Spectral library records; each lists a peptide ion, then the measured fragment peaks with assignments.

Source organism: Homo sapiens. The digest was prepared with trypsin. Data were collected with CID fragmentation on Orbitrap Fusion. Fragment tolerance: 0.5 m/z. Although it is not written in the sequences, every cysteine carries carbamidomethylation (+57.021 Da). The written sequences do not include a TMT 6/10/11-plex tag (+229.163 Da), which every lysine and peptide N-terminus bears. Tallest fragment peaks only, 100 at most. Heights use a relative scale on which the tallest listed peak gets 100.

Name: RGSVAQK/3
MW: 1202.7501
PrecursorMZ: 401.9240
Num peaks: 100
200.2 7
208.2 4
230.2 35
231.2 4
243.5 12
244.2 10
247.2 6
248.3 5
251.8 4
252.8 5
256.8 5
265.9 6
271.3 8
272.2 5
280.1 6
283.8 8
300.4 4
301.3 22
306.5 7
313.4 6
314.5 4
315.4 10 b4²⁺
325.6 5
329.4 5
333.4 5
336.7 12
342.0 4
350.0 5
350.8 11 b5²⁺
351.5 6
356.4 4
358.1 5
359.2 10
361.4 4
365.9 6
366.9 6
368.3 12
370.6 7
371.4 4
372.4 8
373.6 4
375.4 14
376.3 47 y1
377.3 10 y1 13C
379.3 5
380.8 31
381.8 19
383.3 5
384.1 24
385.1 10
386.4 14 b1
387.2 15
388.0 12
389.7 4
390.6 11
391.7 17
393.0 37
393.9 10
395.9 43 precursor-H2O³⁺
396.5 19
397.3 4
414.8 17 b6²⁺
415.5 6
423.9 59
424.8 7
477.5 4
480.3 5
486.3 4
487.5 21
488.4 7
489.1 6
503.6 4
504.4 32 y2
506.3 4
508.3 4
513.4 17 b3-NH3
514.5 11
515.5 20
516.4 13
523.7 100
524.5 79
525.4 62
526.3 11
537.6 4
538.5 5
540.5 4
543.3 5
547.4 4
559.3 4
575.4 20 y3
576.4 5 y3 13C
577.4 5
584.4 4
594.4 6
600.4 5
612.4 22
613.3 6
629.5 7 b4
683.4 8
700.4 5 b5
Assignment confidence: 95%

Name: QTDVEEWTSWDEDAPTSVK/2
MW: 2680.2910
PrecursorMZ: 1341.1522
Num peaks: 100
574.3 26 b3
760.4 33 y5
786.7 8
802.4 15 b5
813.7 7
831.5 70 y6
832.6 14 y6 13C
931.5 18 b6
1039.2 100
1040.2 55
1041.3 9
1075.7 31 y8
1083.2 17
1117.5 28 b7
1136.0 20
1147.2 16
1148.3 10
1157.3 8
1172.2 11
1190.6 22 y9 or a8
1191.7 9
1195.9 11
1200.6 11 b8-H2O
1209.2 12
1218.6 10 b8
1219.5 16
1230.2 8
1252.8 11
1258.8 12
1261.5 9
1267.9 8
1287.6 12 b9-H2O
1291.5 10
1292.3 15
1295.3 9
1297.4 13
1298.7 17
1299.5 9
1300.7 15
1305.7 14 b9
1306.9 16
1308.1 19
1308.7 8
1310.1 9
1311.0 14
1312.5 17
1314.7 21
1316.9 10
1319.5 13
1320.6 10
1322.9 8
1324.8 8
1361.2 11
1365.8 9
1377.6 10
1384.8 8
1386.1 10
1388.4 11
1402.0 17
1413.4 8
1421.6 10
1452.4 9
1462.7 12
1463.8 16 y11
1464.8 8 y11 13C
1468.2 8
1470.1 10
1471.2 16
1473.6 10 b10-H2O
1475.6 8
1479.3 8
1491.1 11
1493.2 16
1499.7 10
1525.7 13
1526.5 11
1527.1 7
1536.6 8
1546.6 8 y12-H2O
1562.0 11
1564.6 16 y12
1568.7 12
1605.3 12
1606.7 37 b11
1607.6 16 b11 13C
1610.6 9
1614.5 14
1641.4 16
1642.6 41
1643.5 29
1750.9 15 y13
1833.8 8 b13-NH3
1850.8 69 b13
1851.9 19 b13 13C
1852.5 8
1856.0 9
1881.1 10
1921.8 19 b14
1922.8 11 b14 13C
1944.3 8
Assignment confidence: 99%